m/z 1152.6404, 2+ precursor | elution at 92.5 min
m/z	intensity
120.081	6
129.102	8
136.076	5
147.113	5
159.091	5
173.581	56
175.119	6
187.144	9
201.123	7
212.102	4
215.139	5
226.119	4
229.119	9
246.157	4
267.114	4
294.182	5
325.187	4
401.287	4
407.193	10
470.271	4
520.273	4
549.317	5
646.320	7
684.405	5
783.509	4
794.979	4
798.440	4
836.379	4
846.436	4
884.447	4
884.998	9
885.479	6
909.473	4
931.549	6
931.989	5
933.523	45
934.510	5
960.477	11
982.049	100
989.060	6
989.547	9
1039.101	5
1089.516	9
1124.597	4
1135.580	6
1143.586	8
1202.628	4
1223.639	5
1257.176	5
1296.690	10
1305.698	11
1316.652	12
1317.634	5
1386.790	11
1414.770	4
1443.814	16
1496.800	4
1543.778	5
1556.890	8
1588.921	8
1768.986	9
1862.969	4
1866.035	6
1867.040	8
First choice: VELPPPDLGPSSALSQTLTLLR, fairly confident, 90%
Modifications: none
Error: -3.2 ppm
Cleavages seen: 10 of 21
Source protein: Conserved oligomeric Golgi complex subunit 6 (Cog6, Q8R3I3)
Residues: 429-450
Precursor neutral mass: 2303.266 Da
Residues the ladder does not order: V1-E2, P6-D7, P10-L14, S15-T19
Peaks accounted for: 982.049 [y19(2+)]; 933.523 [y18(2+)]; 1443.814 [y14]; 1386.790 [y13]; 407.193 [int(PPPD)]; 1768.986 [y17]; 229.119 [b2]; 187.144 [int(TL-CO)]; 884.998 [y17(2+)]; 1867.040 [y18 iso1]; 1556.890 [y15]; 201.123 [a2]; 175.119 [y1]; 1866.035 [y18]; 931.549 [y8]; 215.139 [int(TL)]; 401.287 [y3]; 520.273 [int(PPPDL)]

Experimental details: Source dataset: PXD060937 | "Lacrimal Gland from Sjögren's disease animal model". Sampled organism(s): Mus musculus. Proteolysis was carried out with trypsin. Fragmentation: HCD; instrument: Orbitrap Fusion ETD.